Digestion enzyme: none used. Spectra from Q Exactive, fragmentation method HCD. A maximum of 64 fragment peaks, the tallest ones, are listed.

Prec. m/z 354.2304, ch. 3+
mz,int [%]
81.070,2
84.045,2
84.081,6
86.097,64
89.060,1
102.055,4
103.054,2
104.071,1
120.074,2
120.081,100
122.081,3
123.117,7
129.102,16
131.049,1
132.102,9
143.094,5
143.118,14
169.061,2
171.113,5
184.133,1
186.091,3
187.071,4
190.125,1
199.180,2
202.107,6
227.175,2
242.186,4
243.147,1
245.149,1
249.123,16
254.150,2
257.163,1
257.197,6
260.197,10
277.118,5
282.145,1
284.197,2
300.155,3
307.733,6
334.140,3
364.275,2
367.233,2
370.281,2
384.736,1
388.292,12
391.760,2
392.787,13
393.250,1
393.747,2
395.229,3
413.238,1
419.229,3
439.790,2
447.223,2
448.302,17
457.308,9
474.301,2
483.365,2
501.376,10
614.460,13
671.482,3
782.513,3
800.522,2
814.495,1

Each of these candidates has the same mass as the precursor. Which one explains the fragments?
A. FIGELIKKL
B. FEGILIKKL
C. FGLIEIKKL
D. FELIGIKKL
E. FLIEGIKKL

Candidate B: FEGILIKKL. The number of matched b and y ions is 9 for A, 12 for B, 5 for C, 8 for D and 6 for E.

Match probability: 99%
Matched peaks: 132.102 is y1; 260.197 is y2; 388.292 is y3; 501.376 is y4; 614.460 is y5; 307.733 is y5(2+); 364.275 is y6(2+); 392.787 is y7(2+); 457.308 is y8(2+); 277.118 is b2; 334.140 is b3; 447.223 is b4; 242.186 is y2-H2O; 370.281 is y3-H2O; 483.365 is y4-H2O; 448.302 is y8-H2O(2+); 249.123 is a2; 419.229 is a4; 143.118 is internal GI-CO; 169.061 is internal EG-H2O; 171.113 is internal GI; 187.071 is internal EG; 199.180 is internal IL-CO; 227.175 is internal IL; 257.197 is internal KK; 282.145 is internal EGI-H2O; 284.197 is internal GIL; 300.155 is internal EGI; 413.238 is internal EGIL; 84.045 is Imm-E-H2O; 84.081 is Imm-K-NH3; 86.097 is Imm-L/I; 102.055 is Imm-E; 120.081 is Imm-F